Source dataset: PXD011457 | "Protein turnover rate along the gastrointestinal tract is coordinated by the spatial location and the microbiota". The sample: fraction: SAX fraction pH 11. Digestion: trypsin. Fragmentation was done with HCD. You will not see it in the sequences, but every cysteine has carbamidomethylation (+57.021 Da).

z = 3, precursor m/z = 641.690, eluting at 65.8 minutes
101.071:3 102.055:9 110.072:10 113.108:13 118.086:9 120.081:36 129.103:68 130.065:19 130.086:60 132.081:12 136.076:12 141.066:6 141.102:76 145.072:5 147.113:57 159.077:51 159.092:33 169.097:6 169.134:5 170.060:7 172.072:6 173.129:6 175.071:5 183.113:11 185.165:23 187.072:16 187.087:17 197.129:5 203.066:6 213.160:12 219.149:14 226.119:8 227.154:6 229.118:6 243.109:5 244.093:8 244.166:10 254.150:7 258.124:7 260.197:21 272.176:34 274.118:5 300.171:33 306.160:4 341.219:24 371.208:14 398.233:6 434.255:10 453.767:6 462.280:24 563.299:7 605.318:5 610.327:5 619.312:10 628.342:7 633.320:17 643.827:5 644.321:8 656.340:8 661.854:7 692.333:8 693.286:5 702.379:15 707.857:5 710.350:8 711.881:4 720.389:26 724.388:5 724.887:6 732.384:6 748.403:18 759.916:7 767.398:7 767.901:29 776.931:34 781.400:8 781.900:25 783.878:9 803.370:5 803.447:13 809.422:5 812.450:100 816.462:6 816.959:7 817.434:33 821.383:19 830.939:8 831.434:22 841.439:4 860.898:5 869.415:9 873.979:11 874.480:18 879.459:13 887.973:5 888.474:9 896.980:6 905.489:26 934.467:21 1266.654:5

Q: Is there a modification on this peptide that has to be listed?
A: No modifications to list.

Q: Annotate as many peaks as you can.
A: 812.45 [y16^2+]; 129.10 [y1-H2O]; 130.09 [y1-NH3]; 147.11 [y1]; 272.18 [a2]; 776.93 [y15^2+]; 159.09 [immonium W]; 300.17 [b2]; 905.49 [y17^2+]; 720.39 [y14^2+]; 341.22 [y3]; 462.28 [y8^2+]; 371.21 [b3]; 803.45 [y16-H2O^2+]; 244.17 [y2]; 453.77 [y8-NH3^2+]; 896.98 [y17-NH3^2+]; 1266.65 [b12-H2O]; 605.32 [y11-NH3^2+]; 711.88 [b13-H2O^2+]; 101.07 [immonium Q]

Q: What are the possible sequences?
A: IWALGGVTSDRQRAAPPK (0.99)
Another precursor seems to contribute: DAGNFDQNKLEEEMRK (3+), giving 187.07 [b2]; 244.09 [b3]; 434.26 [y3]; 563.30 [y4]; 821.38 [y6]; 934.47 [y7]